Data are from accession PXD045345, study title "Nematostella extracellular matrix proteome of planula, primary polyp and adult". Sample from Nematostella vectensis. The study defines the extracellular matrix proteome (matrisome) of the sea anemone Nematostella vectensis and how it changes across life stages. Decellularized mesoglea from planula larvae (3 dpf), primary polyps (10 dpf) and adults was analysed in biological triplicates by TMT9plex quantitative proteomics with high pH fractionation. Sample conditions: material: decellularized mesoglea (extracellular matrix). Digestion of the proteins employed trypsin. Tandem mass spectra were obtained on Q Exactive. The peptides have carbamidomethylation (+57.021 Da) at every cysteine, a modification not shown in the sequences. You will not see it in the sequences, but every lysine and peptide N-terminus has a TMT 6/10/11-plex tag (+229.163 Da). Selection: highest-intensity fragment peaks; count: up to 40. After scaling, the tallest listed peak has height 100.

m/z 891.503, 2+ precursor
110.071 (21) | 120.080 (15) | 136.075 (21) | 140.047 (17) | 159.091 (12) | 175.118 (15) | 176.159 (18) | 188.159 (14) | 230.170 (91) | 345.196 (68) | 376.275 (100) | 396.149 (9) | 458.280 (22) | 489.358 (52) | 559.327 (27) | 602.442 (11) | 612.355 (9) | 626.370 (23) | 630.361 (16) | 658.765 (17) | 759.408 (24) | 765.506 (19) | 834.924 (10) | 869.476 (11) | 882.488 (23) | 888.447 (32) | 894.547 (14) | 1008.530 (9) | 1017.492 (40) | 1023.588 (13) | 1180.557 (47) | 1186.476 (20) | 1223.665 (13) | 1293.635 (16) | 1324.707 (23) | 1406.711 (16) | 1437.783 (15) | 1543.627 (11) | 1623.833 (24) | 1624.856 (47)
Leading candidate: DLTAEEEYLLK (very high)
Modified residues: only the fixed ones
Chemical formula: C75[13C]8H134N14[15N]2O26
Calculated monoisotopic mass: 1780.9864 Da
Matched intensity: 69%
Bond coverage: 10 of 10
Order taken from the database: none
Peak labels:
110.071 (21) (none) | 120.080 (15) (none) | 136.075 (21) (Y immonium) | 140.047 (17) (none) | 159.091 (12) (none) | 175.118 (15) (none) | 176.159 (18) (none) | 188.159 (14) (none) | 230.170 (91) (tag ion) | 345.196 (68) (b1) | 376.275 (100) (y1) | 396.149 (9) (none) | 458.280 (22) (b2) | 489.358 (52) (y2) | 559.327 (27) (b3) | 602.442 (11) (y3) | 612.355 (9) (b4-18) | 626.370 (23) (none) | 630.361 (16) (b4) | 658.765 (17) (none) | 759.408 (24) (b5) | 765.506 (19) (y4) | 834.924 (10) (none) | 869.476 (11) (none) | 882.488 (23) (p-18^2+) | 888.447 (32) (b6) | 894.547 (14) (y5) | 1008.530 (9) (none) | 1017.492 (40) (b7) | 1023.588 (13) (y6) | 1180.557 (47) (b8) | 1186.476 (20) (none) | 1223.665 (13) (y8) | 1293.635 (16) (b9) | 1324.707 (23) (y9) | 1406.711 (16) (b10) | 1437.783 (15) (none) | 1543.627 (11) (none) | 1623.833 (24) (none) | 1624.856 (47) (none)